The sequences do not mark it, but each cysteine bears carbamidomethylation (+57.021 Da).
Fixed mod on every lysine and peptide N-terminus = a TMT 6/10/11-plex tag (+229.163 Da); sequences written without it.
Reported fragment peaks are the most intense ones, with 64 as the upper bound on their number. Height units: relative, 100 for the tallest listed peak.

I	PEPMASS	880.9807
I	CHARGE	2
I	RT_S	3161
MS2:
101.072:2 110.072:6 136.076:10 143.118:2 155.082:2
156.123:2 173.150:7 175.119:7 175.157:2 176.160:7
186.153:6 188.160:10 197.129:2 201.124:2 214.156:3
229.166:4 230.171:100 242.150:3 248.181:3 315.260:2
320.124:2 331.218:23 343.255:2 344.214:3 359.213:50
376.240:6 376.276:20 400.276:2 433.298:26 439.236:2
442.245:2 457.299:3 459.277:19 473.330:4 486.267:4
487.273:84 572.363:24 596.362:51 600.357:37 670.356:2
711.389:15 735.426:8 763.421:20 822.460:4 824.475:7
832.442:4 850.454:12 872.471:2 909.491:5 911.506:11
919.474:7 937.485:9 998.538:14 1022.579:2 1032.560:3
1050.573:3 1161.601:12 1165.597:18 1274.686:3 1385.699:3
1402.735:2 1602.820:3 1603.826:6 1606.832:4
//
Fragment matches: {"intact tag": 230.171, "b2": 487.273, "y3": 596.362, "b1": 359.213, "b3": 600.357, "y2": 433.298, "a3": 572.363, "a1": 331.218, "y1": 376.276, "b4": 763.421, "a2": 459.277, "b8": 1165.597, "y4": 711.389, "y7": 998.538, "y8": 1161.601, "b5": 850.454, "y6": 911.506, "Imm-Y": 136.076, "b6": 937.485, "a4": 735.426, "y5": 824.475, "b6-H2O": 919.474, "a6": 909.491, "b5-H2O": 832.442, "a5": 822.460, "y9": 1274.686, "int(QI-CO)": 214.156, "b7": 1050.573, "b7-H2O": 1032.560, "int(QI)": 242.150, "Imm-Q": 101.072, "p-NH3^2": 872.471, "a7": 1022.579, "int(SL)": 201.124, "y10": 1402.735}
Interpretation: EQIYSSLDYGK
Confidence: very high, 99%
Mods: only the fixed ones; Molecular formula: C74[13C]8H127N15[15N]2O25; Theoretical neutral mass: 1759.9398 Da; Precursor mass error: +4.0 ppm; Intensity explained: 85%; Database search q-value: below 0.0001; Precursor neutral mass: 1759.947 Da; Order taken from the database: none

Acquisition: The biological material was derived from Mus musculus. The sample: material: skeletal muscle. The sample was digested using trypsin. Analysis was carried out on Q Exactive HF.